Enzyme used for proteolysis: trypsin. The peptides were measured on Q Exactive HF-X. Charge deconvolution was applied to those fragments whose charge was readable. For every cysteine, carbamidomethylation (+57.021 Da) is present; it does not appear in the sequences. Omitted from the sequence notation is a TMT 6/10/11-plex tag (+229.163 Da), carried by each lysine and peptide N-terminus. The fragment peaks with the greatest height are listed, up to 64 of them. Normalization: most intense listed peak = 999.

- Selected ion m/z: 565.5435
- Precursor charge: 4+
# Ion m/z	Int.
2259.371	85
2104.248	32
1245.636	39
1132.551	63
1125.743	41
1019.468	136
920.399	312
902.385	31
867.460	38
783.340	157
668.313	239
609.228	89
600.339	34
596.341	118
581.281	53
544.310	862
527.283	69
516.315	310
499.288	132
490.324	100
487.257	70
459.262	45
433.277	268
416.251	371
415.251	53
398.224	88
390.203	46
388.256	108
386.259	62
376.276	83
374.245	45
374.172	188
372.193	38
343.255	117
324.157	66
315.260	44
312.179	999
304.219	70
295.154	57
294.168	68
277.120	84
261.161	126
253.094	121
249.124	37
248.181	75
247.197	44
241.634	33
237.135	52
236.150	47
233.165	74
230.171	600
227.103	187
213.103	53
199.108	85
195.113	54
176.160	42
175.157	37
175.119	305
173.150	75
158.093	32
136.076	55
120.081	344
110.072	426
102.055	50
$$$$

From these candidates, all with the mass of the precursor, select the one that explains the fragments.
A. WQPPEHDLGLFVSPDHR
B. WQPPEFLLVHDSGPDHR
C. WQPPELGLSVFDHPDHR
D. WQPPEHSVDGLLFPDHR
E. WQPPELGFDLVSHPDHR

Answer: B, WQPPEFLLVHDSGPDHR. Match counts for b and y ions: 5 for A, 12 for B, 5 for C, 6 for D and 5 for E.

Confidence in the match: 99%
Assigned peaks:
102.055  imm E
110.072  imm H
120.081  imm F
158.093  y1-NH3
175.119  y1
195.113  int. PP
199.108  int. PE-CO
227.103  int. PE
230.171  whole tag
233.165  int. FL-CO
237.135  int. VH
249.124  int. EF-CO
253.094  int. HD
261.161  int. FL
277.120  int. EF
294.168  y2-H2O
295.154  y2-NH3
312.179  y2
324.157  int. PPE
372.193  int. EFL-H2O
374.172  int. PEF
374.245  int. FLL
388.256  a1
390.203  int. EFL
416.251  b1
487.257  int. PEFL
516.315  a2
527.283  b2-NH3
544.310  b2
581.281  y5
600.339  int. PEFLL
668.313  y6
783.340  y7
867.460  b5
902.385  y8-H2O
920.399  y8
1019.468  y9
1132.551  y10
1245.636  y11